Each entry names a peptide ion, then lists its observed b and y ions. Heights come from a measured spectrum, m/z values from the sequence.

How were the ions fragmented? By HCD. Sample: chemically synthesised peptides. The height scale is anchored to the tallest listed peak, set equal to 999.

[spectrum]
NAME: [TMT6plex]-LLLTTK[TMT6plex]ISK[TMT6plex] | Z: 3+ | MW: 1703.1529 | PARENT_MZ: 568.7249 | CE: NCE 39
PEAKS
343.254; 999 "b1"
376.276; 250 "y1"
456.338; 619 "b2"
463.308; 529 "y2"
467.328; 170 "y4 2+"
517.852; 220 "y5 2+"
564.891; 380 "b6 2+"
576.392; 420 "y3"
621.433; 200 "b7 2+"
624.918; 689 "y7 2+"
664.950; 90 "b8 2+"
670.470; 160 "b4"
681.460; 929 "y8 2+"
771.518; 70 "b5"
933.650; 40 "y4"
1034.697; 50 "y5"
1135.745; 50 "y6"

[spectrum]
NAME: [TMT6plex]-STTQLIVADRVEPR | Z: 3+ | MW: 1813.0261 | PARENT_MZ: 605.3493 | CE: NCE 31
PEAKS
175.119; 70 "y1"
272.172; 859 "y2"
328.696; 160 "y5 2+"
500.283; 20 "y4"
519.298; 20 "b3"
647.356; 70 "b4"
657.883; 50 "b10 2+"
707.417; 30 "b11 2+"
749.423; 20 "y13 2+"
760.440; 80 "b5"
771.938; 999 "b12 2+"
820.464; 30 "b13 2+"
873.524; 30 "b6"
972.593; 10 "b7"
1158.657; 30 "b9"

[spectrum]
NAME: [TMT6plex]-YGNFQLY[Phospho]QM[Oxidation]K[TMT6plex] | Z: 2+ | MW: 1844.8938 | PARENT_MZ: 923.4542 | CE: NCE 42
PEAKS
376.276; 979 "y1"
393.234; 759 "b1"
450.255; 460 "b2"
523.311; 40 "y2"
564.298; 949 "b3"
651.370; 40 "y3"
711.366; 619 "b4"
839.425; 999 "b5"
952.509; 430 "b6"
1195.539; 130 "b7"
1323.597; 70 "b8"

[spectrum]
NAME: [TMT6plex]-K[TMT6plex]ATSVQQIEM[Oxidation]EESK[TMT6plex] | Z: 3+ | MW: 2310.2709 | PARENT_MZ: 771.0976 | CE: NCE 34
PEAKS
294.218; 20 "b1 2+"
329.736; 20 "b2 2+"
376.276; 120 "y1"
380.260; 50 "b3 2+"
423.776; 150 "b4 2+"
434.718; 20 "y5 2+"
463.308; 260 "y2"
473.310; 180 "b5 2+"
537.340; 500 "b6 2+"
592.350; 230 "y3"
601.369; 999 "b7 2+"
657.911; 300 "b8 2+"
721.393; 220 "y4"
722.432; 330 "b9 2+"
759.513; 20 "b3"
795.950; 50 "b10 2+"
846.545; 40 "b4"
860.471; 30 "b11 2+"
868.428; 60 "y5"
924.992; 10 "b12 2+"
945.613; 70 "b5"
997.471; 80 "y6"
1073.672; 80 "b6"
1110.555; 30 "y7"
1201.730; 50 "b7"
1238.614; 10 "y8"
1314.815; 10 "b8"

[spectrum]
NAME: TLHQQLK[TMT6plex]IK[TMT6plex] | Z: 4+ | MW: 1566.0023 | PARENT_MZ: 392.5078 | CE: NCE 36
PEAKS
215.139; 20 "b2"
240.632; 20 "b4 2+"
304.661; 20 "b5 2+"
352.198; 200 "b3"
376.276; 999 "y1"
423.812; 769 "y3 2+"
451.631; 70 "y7 3+"
480.257; 130 "b4"
480.355; 210 "y4 2+"
489.360; 559 "y2"
544.384; 140 "y5 2+"
608.315; 120 "b5"
608.413; 180 "y6 2+"

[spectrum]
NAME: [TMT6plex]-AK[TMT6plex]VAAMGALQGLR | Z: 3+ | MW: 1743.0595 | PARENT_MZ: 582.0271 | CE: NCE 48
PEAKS
175.119; 859 "y1"
288.203; 60 "y2"
301.207; 370 "b1"
329.736; 360 "b2 2+"
345.224; 130 "y3"
379.270; 340 "b3 2+"
414.789; 689 "b4 2+"
450.308; 679 "b5 2+"
473.283; 100 "y4"
515.828; 370 "b6 2+"
544.339; 999 "b7 2+"
579.857; 350 "b8 2+"
586.367; 80 "y5"
636.399; 30 "b9 2+"
657.404; 50 "y6"
658.465; 60 "b2"
714.426; 160 "y7"
722.437; 10 "y12 2+"
757.534; 50 "b3"
828.571; 50 "b4"
845.466; 90 "y8"
916.503; 100 "y9"
987.540; 140 "y10"
1030.648; 10 "b6"
1086.609; 80 "y11"
1087.670; 80 "b7"
1158.707; 20 "b8"

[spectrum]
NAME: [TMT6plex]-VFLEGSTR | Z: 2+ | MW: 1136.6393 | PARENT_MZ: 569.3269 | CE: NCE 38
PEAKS
175.119; 979 "y1"
276.167; 110 "y2"
329.239; 879 "b1"
363.199; 40 "y3"
405.211; 10 "y7 2+"
420.220; 999 "y4"
476.307; 669 "b2"
549.263; 150 "y5"
589.391; 589 "b3"
662.347; 200 "y6"
718.434; 470 "b4"
775.455; 310 "b5"
809.415; 629 "y7"
862.487; 220 "b6"
963.535; 120 "b7"

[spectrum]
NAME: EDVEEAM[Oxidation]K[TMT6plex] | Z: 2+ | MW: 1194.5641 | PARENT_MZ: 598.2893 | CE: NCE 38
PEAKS
245.077; 999 "b2"
344.145; 210 "b3"
376.276; 779 "y1"
473.188; 80 "b4"
523.311; 350 "y2"
594.348; 370 "y3"
723.391; 200 "y4"
852.433; 60 "y5"

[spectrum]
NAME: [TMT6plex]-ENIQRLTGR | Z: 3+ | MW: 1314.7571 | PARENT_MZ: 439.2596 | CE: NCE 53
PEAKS
175.119; 559 "y1"
232.140; 210 "y2"
301.690; 10 "y5 2+"
333.188; 290 "y3"
359.213; 999 "b1"
365.720; 20 "y6 2+"
422.262; 20 "y7 2+"
435.753; 20 "b5 2+"
446.272; 280 "y4"
473.256; 829 "b2"
479.283; 20 "y8 2+"
586.340; 80 "b3"
714.398; 40 "b4"